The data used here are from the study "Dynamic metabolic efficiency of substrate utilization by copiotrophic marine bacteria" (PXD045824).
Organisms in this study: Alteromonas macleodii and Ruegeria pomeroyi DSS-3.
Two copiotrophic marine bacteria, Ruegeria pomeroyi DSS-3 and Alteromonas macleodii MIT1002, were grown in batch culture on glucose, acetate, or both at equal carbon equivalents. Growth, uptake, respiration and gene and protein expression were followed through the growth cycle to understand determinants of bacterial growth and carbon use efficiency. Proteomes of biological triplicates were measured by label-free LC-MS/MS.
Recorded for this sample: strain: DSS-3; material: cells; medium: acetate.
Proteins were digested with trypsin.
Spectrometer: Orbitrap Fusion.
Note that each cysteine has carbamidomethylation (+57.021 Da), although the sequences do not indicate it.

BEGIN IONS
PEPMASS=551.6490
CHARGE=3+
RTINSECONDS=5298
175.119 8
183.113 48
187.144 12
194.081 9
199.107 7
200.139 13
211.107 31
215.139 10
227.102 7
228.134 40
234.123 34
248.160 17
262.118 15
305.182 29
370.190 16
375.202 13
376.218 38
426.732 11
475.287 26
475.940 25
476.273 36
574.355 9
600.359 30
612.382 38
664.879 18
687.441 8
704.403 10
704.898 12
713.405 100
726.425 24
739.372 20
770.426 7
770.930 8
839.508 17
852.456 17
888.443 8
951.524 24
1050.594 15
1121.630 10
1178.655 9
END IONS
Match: LNPEQRLDLVVAGTK (prob. 99%)
Formula: C72H125N21O23; Theoretical neutral mass: 1651.9257 Da; Precursor mass error: -0.3 ppm; Matched intensity: 60%; Bond coverage: 10 of 14; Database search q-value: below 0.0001; Protein match: Polyribonucleotide nucleotidyltransferase (pnp, Q5LN23); Organism: Ruegeria pomeroyi; Precursor neutral mass: 1651.925 Da
Peak assignments: 713.405 y13++, 228.134 b2, 376.218 y4, 476.273 y13+++ M+1, 211.107 b2-NH3, 600.359 y11++, 305.182 y3, 475.287 y5, 475.940 y13+++, 739.372 int PEQRLD, 664.879 y12++, 248.160 y2, 200.139 a2, 704.898 y13-NH3++, 704.403 y13-H2O++, 574.355 y6, 1178.655 b10, 687.441 y7, 770.930 y14++ M+1, 199.107 int PE-CO, 770.426 y14++, 227.102 int PE